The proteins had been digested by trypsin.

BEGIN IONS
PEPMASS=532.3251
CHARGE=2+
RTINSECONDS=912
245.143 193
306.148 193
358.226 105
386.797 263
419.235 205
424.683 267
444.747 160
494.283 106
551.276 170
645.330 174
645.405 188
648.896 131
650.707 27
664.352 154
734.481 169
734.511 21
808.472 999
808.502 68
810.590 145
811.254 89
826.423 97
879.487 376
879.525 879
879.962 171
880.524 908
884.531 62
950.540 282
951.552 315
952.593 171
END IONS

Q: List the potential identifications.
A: LAAYLMLIR
Reliability: 0.95

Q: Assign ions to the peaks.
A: 419.24 [b4], 645.41 [y5], 808.47 [y6], 879.53 [y7], 880.52 [y7 iso1], 950.54 [y8], 951.55 [y8 iso1]

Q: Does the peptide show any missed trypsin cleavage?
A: None.

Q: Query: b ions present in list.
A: b4.

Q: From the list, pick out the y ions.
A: y5, y6, y7 and y8.